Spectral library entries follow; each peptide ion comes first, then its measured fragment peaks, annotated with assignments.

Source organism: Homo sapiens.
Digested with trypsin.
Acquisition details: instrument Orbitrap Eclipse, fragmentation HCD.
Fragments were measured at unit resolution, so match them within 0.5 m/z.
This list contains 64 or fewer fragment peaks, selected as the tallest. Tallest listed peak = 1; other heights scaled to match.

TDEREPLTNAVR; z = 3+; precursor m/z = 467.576
673.37,1.000 <y6>
461.72,0.773 <precursor-H2O^3+>
544.29,0.634
234.13,0.538
120.10,0.445
173.11,0.403 <y3^2+>
636.72,0.397
473.30,0.379
674.37,0.362 <y6 isotope>
201.08,0.360
175.13,0.319 <y1>
560.44,0.261 <y5>
415.76,0.261
577.30,0.257
601.16,0.240
537.05,0.215
258.98,0.214
154.96,0.210
130.07,0.210
704.42,0.197
830.47,0.196
450.65,0.191
602.02,0.185
355.67,0.184
357.09,0.175
249.15,0.166
102.07,0.161
230.18,0.156
592.43,0.155
545.55,0.155
637.50,0.155
171.00,0.154
391.08,0.150
635.42,0.143
734.24,0.143
445.11,0.140
262.09,0.139
820.42,0.138
483.60,0.136
655.34,0.132
610.87,0.123
735.54,0.120
217.07,0.115 <b2>
235.06,0.114
198.12,0.111
477.93,0.110
529.61,0.109
373.22,0.109
514.11,0.106
528.15,0.105
657.30,0.105
458.77,0.102
705.34,0.099
639.38,0.099
136.04,0.098
831.52,0.098
332.16,0.096
760.46,0.096
442.02,0.096
690.44,0.095
414.05,0.094
687.45,0.093
456.22,0.092
231.09,0.092
Probability: 99%

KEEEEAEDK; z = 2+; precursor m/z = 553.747
129.10,1.000 <y1-H2O>
545.39,0.992
84.02,0.922
978.41,0.620 <y8>
262.19,0.599 <y2>
849.40,0.526 <y7>
147.15,0.326 <y1>
979.43,0.264 <y8 isotope>
462.15,0.225 <y4>
960.41,0.224 <b8>
850.36,0.195 <y7 isotope>
240.13,0.180 <b2-H2O>
845.37,0.169 <b7>
130.07,0.166
720.39,0.157 <y6>
536.16,0.145
544.61,0.143 <precursor-H2O^2+>
961.38,0.127
716.36,0.127 <b6>
241.06,0.123
385.89,0.109
288.12,0.106
213.04,0.100
645.21,0.100 <b5>
591.28,0.098 <y5>
101.16,0.094 <a1>
102.04,0.089
846.47,0.087 <b7 isotope>
370.10,0.082 <b3-NH3>
588.18,0.081
85.02,0.080
373.05,0.076
831.46,0.075 <y7-H2O>
258.24,0.070 <b2>
628.26,0.065 <b5-NH3>
943.38,0.064 <b8-NH3>
463.14,0.063 <y4 isotope>
702.30,0.062 <y6-H2O>
226.14,0.060
832.32,0.060
387.26,0.059 <b3>
516.26,0.054 <b4>
388.10,0.054
721.35,0.051 <y6 isotope>
384.50,0.048
573.20,0.047 <y5-H2O>
263.17,0.047
817.39,0.046 <a7>
244.23,0.046 <y2-H2O>
391.23,0.045 <y3>
259.05,0.044
717.41,0.044 <b6 isotope>
459.18,0.043
245.19,0.043
195.06,0.041
369.04,0.040
385.11,0.040
546.47,0.038
942.39,0.037 <b8-H2O>
627.14,0.036
351.20,0.035
827.36,0.034 <b7-H2O>
574.29,0.034
671.23,0.032
Probability: 99%